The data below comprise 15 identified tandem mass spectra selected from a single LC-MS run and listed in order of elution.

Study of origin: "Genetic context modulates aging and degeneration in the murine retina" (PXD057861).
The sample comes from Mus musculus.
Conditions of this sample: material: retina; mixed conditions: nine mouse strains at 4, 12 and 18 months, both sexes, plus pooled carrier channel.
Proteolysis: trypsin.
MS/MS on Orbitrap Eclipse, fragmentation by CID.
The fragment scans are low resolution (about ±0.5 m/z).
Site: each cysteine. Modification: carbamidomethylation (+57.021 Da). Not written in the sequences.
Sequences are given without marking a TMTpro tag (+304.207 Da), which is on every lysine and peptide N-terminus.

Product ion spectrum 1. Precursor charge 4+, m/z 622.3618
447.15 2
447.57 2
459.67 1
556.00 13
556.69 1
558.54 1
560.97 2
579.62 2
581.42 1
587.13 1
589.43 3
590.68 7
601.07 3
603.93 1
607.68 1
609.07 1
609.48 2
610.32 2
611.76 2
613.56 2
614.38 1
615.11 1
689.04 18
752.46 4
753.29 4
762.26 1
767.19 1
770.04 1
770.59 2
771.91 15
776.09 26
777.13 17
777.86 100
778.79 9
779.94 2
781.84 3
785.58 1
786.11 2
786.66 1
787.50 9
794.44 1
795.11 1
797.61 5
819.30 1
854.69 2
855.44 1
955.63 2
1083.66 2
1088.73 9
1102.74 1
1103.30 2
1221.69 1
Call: KRPAAEDSSSQNKR (0.95)
Modifications: only the fixed ones
Precursor error: -0.1 ppm
Order taken from the database: K1-R2, P3-E6, S10-K13
Peak identities: 447.57 b2^2; 556.00 y7^2; 613.56 y8^2; 689.04 b7^2; 771.91 b13^3; 776.09 b9^2; 797.61 y12^2

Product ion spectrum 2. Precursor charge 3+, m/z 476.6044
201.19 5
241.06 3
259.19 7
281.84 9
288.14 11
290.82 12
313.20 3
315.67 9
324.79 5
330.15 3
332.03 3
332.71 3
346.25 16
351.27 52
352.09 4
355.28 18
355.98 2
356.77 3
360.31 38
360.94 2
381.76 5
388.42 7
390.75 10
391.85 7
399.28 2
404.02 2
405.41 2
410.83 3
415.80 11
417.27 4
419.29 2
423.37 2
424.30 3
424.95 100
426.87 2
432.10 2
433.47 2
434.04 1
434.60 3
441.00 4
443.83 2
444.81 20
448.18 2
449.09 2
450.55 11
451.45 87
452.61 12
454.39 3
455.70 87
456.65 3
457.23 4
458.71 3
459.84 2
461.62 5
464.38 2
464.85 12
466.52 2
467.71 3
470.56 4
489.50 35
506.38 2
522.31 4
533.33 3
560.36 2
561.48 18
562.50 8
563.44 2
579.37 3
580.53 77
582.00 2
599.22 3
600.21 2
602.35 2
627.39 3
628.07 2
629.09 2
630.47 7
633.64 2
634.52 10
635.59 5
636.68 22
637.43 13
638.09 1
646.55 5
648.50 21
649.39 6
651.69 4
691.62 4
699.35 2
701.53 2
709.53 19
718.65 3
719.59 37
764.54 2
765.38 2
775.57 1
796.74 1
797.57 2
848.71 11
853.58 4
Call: GAGASAEEK (0.99)
Modifications: only the fixed ones
Precursor error: +0.0 ppm
Order taken from the database: G1-A4
Peak identities: 290.82 y2^2; 351.27 b6-H2O^2; 355.28 y3^2; 360.31 b6^2; 390.75 y4^2; 405.41 a2; 415.80 b7-H2O^2; 424.95 b7^2; 451.45 y1; 452.61 y1 13C; 489.50 b8^2; 561.48 b4; 580.53 y2; 648.50 b5; 649.39 b5 13C; 709.53 y3; 719.59 b6; 848.71 b7

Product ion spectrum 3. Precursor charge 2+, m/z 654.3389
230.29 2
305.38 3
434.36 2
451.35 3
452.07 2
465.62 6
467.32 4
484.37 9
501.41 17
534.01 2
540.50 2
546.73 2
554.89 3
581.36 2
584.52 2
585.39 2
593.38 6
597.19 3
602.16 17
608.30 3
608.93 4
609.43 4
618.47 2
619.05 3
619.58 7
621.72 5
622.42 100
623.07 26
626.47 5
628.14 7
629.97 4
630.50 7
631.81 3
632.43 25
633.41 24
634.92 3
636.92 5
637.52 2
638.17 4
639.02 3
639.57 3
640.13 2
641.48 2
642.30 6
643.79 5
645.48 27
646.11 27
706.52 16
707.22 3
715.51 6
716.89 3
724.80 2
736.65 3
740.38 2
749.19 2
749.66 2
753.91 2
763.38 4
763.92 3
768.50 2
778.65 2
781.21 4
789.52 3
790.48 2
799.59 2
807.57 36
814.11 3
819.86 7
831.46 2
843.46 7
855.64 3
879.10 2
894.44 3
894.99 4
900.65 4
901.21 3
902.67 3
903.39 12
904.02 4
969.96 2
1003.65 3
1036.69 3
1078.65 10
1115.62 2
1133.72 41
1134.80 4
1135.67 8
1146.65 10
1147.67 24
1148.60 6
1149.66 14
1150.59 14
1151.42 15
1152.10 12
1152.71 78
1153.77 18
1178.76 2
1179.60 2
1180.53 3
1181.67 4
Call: CQLTPNDR (0.99)
Modifications: only the fixed ones
Precursor error: +0.6 ppm
Order taken from the database: P5-D7
Peak identities: 484.37 y4-NH3; 501.41 y4; 585.39 y5-NH3; 593.38 b2; 645.48 precursor-H2O^2; 706.52 b3; 715.51 y6; 789.52 b4-H2O; 807.57 b4; 843.46 y7; 1115.62 b7-H2O; 1133.72 b7; 1134.80 b7 13C

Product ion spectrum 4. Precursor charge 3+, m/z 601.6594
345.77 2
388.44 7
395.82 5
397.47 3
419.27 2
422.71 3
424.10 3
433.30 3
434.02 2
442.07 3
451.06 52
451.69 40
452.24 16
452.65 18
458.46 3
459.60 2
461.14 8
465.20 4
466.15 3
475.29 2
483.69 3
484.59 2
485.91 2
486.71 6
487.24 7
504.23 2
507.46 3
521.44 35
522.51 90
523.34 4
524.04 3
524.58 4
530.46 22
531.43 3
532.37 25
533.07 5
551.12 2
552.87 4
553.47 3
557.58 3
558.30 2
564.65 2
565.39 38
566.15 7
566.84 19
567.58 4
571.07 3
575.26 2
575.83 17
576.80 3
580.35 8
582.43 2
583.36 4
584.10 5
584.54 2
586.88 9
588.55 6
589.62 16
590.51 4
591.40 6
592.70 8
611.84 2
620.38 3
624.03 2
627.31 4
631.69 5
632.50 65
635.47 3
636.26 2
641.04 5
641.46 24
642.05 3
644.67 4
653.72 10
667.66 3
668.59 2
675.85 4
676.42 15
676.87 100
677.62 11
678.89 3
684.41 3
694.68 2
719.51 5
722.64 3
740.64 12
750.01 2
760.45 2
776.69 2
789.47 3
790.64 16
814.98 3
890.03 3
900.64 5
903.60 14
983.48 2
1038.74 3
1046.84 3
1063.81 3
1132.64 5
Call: EDAVALCSMAK (0.99)
Modifications: only the fixed ones
Precursor error: +0.0 ppm
Order taken from the database: E1-A3
Peak identities: 451.06 y5^2; 451.69 y1; 521.44 a2; 522.51 y2; 523.34 y2 13C; 532.37 b7^2; 566.84 b8-H2O^2; 575.83 b8^2; 592.70 y8^2; 632.50 b9-H2O^2; 641.46 b9^2; 653.72 y3; 676.87 b10^2; 719.51 b4; 740.64 y4; 790.64 b5; 900.64 y5; 903.60 b6; 1063.81 b7

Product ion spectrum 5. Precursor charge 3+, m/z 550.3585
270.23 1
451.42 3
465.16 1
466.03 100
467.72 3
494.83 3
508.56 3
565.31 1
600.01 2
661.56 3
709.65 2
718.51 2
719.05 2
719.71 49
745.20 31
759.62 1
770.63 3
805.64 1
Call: LSVDLRPLK (0.90)
Modifications: only the fixed ones
Precursor error: +0.2 ppm
Order taken from the database: L1-D4, L5-R6, P7-L8
Peak identities: 451.42 y1; 466.03 y5^2; 494.83 b6^2; 600.01 b8^2; 661.56 y3; 719.71 b4

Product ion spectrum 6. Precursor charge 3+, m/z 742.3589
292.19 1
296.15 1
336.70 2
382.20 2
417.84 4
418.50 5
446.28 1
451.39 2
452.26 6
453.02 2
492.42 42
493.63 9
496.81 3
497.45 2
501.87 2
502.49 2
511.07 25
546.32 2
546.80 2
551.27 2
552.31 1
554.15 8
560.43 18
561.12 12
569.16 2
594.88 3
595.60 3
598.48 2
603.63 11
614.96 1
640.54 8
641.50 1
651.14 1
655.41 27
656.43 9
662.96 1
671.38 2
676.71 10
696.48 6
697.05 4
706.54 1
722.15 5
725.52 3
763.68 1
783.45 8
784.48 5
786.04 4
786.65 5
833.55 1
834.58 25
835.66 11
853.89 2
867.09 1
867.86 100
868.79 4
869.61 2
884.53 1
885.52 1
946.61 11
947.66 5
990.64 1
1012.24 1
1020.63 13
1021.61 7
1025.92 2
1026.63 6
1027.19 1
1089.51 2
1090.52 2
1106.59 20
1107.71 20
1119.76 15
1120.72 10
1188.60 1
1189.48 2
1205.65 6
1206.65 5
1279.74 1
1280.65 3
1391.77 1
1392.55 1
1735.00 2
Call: IQCGAWVCYQYPGYR (0.99)
Modifications: only the fixed ones
Precursor error: +1.4 ppm
Order taken from the database: Q2-C3, G4-A5, P12-R15
Peak identities: 417.84 b5^2; 418.50 b1; 492.42 y4; 511.07 b6^2; 554.15 y8^2; 560.43 b7^2; 603.63 y9^2; 640.54 b8^2; 655.41 y5; 656.43 y5 13C; 696.48 y10^2; 706.54 b3; 722.15 b9^2; 783.45 y6; 784.48 y6 13C; 786.04 b10^2; 834.58 b5; 835.66 b5 13C; 867.86 b11^2; 946.61 y7; 947.66 y7 13C; 1020.63 b6; 1021.61 b6 13C; 1106.59 y8; 1119.76 b7; 1120.72 b7 13C; 1205.65 y9; 1206.65 y9 13C; 1279.74 b8; 1391.77 y10

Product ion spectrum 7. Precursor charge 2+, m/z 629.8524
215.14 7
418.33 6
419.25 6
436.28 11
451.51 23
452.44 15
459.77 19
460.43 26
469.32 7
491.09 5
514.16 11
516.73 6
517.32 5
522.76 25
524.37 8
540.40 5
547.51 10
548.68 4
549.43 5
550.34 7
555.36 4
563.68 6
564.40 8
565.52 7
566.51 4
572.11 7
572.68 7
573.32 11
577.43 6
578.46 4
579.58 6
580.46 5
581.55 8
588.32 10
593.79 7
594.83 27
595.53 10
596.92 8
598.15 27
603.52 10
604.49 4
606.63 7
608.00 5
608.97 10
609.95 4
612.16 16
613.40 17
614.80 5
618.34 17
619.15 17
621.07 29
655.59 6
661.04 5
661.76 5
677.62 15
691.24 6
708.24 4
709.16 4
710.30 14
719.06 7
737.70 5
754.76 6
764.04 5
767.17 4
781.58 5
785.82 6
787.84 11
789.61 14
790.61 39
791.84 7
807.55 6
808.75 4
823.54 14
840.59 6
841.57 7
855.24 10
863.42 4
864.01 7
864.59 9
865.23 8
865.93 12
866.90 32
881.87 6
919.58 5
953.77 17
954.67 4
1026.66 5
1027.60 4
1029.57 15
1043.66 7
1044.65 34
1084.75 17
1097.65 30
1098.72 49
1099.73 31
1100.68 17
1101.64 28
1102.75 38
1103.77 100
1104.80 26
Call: MLGALYMR (0.90)
Modifications: only the fixed ones
Precursor error: +0.3 ppm
Order taken from the database: none
Peak identities: 436.28 b1; 469.32 y3; 549.43 b2; 606.63 b3; 621.07 precursor-H2O^2; 677.62 b4; 710.30 y6; 790.61 b5; 823.54 y7; 953.77 b6; 954.67 b6 13C; 1084.75 b7

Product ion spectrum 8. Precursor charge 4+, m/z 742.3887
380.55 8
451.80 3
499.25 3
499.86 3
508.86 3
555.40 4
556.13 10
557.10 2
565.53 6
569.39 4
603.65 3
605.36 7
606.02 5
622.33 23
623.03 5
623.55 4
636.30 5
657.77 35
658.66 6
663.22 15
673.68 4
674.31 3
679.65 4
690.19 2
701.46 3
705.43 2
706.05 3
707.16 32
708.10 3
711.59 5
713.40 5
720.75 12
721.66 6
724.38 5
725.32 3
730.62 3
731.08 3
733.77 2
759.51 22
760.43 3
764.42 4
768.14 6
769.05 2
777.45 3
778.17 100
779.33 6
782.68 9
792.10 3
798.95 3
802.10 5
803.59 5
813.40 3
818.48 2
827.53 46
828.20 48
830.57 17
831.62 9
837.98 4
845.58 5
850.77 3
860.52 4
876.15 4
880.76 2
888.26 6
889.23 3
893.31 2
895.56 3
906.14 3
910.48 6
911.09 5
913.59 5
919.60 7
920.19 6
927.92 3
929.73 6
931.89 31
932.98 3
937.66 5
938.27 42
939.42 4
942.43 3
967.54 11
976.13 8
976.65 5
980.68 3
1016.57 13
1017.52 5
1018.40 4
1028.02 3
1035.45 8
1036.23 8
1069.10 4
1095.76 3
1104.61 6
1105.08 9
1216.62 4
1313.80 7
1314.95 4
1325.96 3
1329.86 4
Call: KMEIVDDDVPSLWAHGFQDR (0.99)
Modifications: only the fixed ones
Precursor error: +0.1 ppm
Order taken from the database: K1-I4, V5-D6, S11-L12, G16-D19
Peak identities: 556.13 b4^2; 622.33 y5; 657.77 y11^2 or y17^3; 663.22 b6^2; 707.16 y12^2; 720.75 b7^2; 759.51 y6; 760.43 y6 13C; 778.17 b8^2; 782.68 b15^3; 827.53 b9^2; 830.57 y7; 831.62 y7 13C; 876.15 b10^2; 931.89 b19^3; 980.68 b3-NH3; 1016.57 y8; 1017.52 y8 13C; 1105.08 b14^2; 1216.62 y10; 1313.80 y11; 1314.95 y11 13C

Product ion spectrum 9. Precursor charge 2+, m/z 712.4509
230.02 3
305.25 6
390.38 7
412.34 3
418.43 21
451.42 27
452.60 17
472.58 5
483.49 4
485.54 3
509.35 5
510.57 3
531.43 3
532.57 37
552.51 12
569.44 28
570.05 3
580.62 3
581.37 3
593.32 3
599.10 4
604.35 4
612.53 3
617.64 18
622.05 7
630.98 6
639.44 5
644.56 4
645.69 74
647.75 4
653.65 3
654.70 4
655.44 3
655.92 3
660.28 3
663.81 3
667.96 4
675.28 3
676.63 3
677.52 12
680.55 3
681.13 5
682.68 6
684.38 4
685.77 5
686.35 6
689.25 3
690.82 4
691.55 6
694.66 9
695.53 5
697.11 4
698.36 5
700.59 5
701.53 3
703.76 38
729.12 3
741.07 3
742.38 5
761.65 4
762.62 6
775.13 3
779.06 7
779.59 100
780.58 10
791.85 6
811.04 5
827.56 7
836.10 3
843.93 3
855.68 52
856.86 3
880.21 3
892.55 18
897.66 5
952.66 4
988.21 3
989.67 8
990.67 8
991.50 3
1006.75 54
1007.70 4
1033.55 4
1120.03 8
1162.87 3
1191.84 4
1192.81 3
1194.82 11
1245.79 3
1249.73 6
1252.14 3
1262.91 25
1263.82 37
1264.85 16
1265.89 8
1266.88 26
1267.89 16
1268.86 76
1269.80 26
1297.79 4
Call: LNIPLPPISR (0.99)
Modifications: only the fixed ones
Precursor error: -0.8 ppm
Order taken from the database: P4-L5, P7-I8, S9-R10
Peak identities: 418.43 b1; 532.57 b2; 552.51 y5-NH3; 569.44 y5; 617.64 a3; 645.69 b3; 703.76 precursor-H2O^2; 761.65 y7-H2O; 779.59 y7; 780.58 y7 13C; 855.68 b5; 856.86 b5 13C; 892.55 y8; 952.66 b6; 989.67 y9-NH3; 1006.75 y9; 1007.70 y9 13C; 1162.87 b8

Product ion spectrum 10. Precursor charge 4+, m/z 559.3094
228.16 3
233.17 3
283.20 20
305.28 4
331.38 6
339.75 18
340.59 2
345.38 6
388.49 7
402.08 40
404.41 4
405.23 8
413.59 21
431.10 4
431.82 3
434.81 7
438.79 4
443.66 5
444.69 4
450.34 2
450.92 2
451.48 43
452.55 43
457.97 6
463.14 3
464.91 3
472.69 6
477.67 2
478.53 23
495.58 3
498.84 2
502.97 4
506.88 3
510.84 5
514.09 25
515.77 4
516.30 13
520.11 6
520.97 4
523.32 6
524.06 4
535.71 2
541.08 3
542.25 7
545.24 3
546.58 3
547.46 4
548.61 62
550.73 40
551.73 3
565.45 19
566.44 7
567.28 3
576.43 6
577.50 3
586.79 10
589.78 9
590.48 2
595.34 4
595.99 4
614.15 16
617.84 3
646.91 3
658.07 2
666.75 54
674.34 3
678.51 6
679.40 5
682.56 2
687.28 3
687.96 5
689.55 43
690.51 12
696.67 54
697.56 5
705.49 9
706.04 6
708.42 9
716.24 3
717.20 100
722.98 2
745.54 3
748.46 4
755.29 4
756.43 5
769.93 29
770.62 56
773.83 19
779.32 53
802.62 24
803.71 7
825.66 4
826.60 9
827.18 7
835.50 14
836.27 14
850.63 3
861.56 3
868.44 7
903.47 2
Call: VDGLLTCCSVFINK (0.99)
Modifications: only the fixed ones
Precursor error: -0.5 ppm
Order taken from the database: D2-G3, C8-V10
Peak identities: 283.20 y2^2; 339.75 y3^2; 402.08 b5^2; 404.41 b1; 413.59 y4^2; 451.48 y1; 452.55 b6^2; 548.61 a3; 565.45 y2; 566.44 y2 13C; 576.43 b3; 586.79 y7^2; 666.75 y8^2; 678.51 y3; 689.55 b4; 690.51 b4 13C; 696.67 b10-H2O^2; 705.49 b10^2; 717.20 y9^2; 769.93 b11-H2O^2; 773.83 y10^2; 779.32 b11^2; 802.62 b5; 803.71 b5 13C; 825.66 y4; 826.60 b12-H2O^2; 835.50 b12^2

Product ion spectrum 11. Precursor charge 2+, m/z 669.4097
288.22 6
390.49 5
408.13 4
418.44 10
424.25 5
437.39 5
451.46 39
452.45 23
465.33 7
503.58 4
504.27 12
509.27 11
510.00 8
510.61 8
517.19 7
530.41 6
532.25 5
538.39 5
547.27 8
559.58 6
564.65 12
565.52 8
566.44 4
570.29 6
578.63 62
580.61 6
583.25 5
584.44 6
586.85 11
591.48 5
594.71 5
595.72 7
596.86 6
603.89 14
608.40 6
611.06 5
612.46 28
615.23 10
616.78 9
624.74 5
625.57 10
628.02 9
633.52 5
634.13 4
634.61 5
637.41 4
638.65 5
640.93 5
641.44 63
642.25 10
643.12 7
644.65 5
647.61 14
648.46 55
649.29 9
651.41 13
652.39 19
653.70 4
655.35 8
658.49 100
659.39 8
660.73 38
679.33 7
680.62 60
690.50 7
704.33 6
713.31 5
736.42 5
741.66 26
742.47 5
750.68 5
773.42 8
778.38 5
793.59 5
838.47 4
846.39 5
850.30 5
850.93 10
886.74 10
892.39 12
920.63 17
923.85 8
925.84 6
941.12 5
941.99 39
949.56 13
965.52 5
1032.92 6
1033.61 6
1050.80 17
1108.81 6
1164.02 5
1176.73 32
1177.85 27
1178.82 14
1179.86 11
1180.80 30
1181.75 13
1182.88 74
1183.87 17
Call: FLDLGVTLR (0.99)
Modifications: only the fixed ones
Precursor error: +0.7 ppm
Order taken from the database: L2-D3, G5-V6
Peak identities: 288.22 y2; 652.39 a3; 658.49 y6; 659.39 y6 13C; 660.73 precursor-H2O^2; 680.62 b3; 793.59 b4; 886.74 y8; 949.56 b6; 1050.80 b7; 1164.02 b8

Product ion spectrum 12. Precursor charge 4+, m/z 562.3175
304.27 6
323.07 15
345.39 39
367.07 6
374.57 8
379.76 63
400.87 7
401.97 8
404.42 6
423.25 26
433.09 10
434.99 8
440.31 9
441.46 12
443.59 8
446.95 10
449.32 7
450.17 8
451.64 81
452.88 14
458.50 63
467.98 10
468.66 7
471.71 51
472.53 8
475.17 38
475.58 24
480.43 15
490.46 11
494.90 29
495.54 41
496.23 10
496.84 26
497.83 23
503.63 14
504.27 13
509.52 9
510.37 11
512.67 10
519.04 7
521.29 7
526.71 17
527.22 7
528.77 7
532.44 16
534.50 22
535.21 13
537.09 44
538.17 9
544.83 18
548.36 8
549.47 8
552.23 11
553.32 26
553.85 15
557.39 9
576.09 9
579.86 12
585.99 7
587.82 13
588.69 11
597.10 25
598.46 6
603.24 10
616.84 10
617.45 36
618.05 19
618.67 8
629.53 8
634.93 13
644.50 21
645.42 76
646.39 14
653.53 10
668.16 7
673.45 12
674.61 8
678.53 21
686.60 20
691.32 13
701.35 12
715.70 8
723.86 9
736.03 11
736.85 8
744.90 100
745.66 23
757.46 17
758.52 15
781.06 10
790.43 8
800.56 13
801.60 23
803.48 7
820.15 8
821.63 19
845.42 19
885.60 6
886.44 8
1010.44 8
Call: LNIISNLDCVNEVIGIR (0.99)
Modifications: only the fixed ones
Precursor error: -0.7 ppm
Order taken from the database: L1-N2, S5-N6, D8-V10, G15-R17
Peak identities: 345.39 y3; 400.87 y7^2; 458.50 y4; 532.44 b2; 537.09 b7^2; 557.39 y5; 617.45 a3; 644.50 y11^2; 645.42 b3; 646.39 b3 13C; 686.60 y6; 744.90 y13^2; 781.06 b11^2; 800.56 y7; 801.60 y14^2

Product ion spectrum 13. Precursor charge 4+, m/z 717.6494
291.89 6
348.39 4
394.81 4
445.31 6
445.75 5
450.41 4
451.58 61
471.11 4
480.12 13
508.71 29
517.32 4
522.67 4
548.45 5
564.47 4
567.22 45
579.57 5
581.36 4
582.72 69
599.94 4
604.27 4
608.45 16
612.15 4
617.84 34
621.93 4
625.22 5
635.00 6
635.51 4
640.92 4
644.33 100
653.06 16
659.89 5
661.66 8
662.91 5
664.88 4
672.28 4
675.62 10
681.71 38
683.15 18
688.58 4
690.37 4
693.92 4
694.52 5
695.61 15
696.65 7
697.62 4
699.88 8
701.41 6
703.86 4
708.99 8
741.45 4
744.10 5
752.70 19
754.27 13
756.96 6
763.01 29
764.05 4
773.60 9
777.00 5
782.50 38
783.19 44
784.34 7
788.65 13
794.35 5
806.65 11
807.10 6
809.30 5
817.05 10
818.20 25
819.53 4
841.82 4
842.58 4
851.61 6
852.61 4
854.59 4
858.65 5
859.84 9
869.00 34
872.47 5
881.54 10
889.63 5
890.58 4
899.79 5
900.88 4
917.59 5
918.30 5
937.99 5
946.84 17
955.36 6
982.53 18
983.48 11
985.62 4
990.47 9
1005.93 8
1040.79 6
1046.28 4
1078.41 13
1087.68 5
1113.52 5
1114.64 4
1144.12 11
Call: SVAILTSGVTAGAAEEFTYIMK (0.99)
Modifications: only the fixed ones
Precursor error: +1.3 ppm
Order taken from the database: S1-I4, G8-V9, F17-T18
Peak identities: 451.58 y1; 567.22 b9^2; 582.72 y2; 644.33 b11-H2O^2; 653.06 b11^2; 675.62 b4; 681.71 b12^2; 683.15 y8^2; 695.61 y3; 696.65 y3 13C; 752.70 b14^2; 754.27 y10^2; 773.60 y11-H2O^2; 782.50 y11^2; 788.65 b5; 817.05 b15^2; 818.20 y12^2; 858.65 y4; 859.84 y13-H2O^2; 881.54 b16^2; 889.63 b6; 946.84 y15^2; 990.47 y16^2; 1005.93 b18^2; 1078.41 b19-H2O^2

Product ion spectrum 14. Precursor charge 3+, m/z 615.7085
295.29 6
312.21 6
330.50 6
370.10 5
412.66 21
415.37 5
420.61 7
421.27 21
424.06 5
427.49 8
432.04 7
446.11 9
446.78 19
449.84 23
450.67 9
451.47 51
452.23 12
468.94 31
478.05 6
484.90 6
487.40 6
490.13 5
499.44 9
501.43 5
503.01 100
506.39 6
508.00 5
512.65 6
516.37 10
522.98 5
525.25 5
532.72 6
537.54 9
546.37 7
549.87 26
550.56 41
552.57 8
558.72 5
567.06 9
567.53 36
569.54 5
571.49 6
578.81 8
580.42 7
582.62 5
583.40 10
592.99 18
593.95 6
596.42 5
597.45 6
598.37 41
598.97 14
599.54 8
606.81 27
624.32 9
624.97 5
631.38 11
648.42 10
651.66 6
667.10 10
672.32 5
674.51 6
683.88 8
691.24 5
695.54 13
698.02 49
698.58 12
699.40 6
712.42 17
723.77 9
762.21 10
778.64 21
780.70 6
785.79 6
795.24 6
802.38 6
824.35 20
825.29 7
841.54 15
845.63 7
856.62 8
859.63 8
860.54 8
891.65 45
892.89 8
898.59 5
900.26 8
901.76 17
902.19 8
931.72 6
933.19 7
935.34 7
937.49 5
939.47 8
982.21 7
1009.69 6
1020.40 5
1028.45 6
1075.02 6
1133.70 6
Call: VLNFLIENFK (0.99)
Modifications: only the fixed ones
Precursor error: -1.1 ppm
Order taken from the database: V1-N3
Peak identities: 421.27 y4^2; 446.78 b5^2; 451.47 y1; 468.94 y5-H2O^2; 499.44 b2-H2O; 503.01 b6^2; 567.53 b7^2; 598.37 y2; 624.32 b8^2; 631.38 b3; 695.54 y3-NH3; 698.02 b9^2; 712.42 y3; 778.64 b4; 841.54 y4; 891.65 b5; 1133.70 b7

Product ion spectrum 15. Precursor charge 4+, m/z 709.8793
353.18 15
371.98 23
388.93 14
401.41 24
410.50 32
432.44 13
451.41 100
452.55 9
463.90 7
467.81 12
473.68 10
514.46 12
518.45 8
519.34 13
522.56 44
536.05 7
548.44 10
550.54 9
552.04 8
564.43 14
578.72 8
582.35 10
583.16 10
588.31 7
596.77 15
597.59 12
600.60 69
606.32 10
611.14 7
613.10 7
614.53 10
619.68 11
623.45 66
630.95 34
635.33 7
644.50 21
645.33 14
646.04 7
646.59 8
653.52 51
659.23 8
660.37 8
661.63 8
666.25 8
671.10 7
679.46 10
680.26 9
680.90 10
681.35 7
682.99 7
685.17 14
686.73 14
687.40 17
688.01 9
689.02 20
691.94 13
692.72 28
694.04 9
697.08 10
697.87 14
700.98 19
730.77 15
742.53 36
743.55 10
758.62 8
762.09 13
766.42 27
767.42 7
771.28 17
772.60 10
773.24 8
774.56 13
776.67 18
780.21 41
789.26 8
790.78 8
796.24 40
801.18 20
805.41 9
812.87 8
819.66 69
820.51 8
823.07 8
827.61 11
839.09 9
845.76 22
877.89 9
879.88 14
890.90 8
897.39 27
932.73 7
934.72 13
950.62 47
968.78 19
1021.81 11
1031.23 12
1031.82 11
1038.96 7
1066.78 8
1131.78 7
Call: LSTVASTDILATVLEEM(ox)PPFPER (0.99)
Modifications: oxidation on M17
Precursor error: -0.7 ppm
Order taken from the database: L1-V4, S6-D8, L10-A11, T12-V13, L14-M17, P21-R23
Peak identities: 401.41 y3; 548.44 y4; 630.95 y10^2; 689.02 b11^2; 742.53 y6; 743.55 y6 13C; 758.62 b5-H2O; 776.67 b5; 780.21 b13-H2O^2; 789.26 b13^2; 823.07 y14^2; 845.76 b14^2 or b6-H2O; 879.88 y15^2; 1031.23 y18^2; 1066.78 y19^2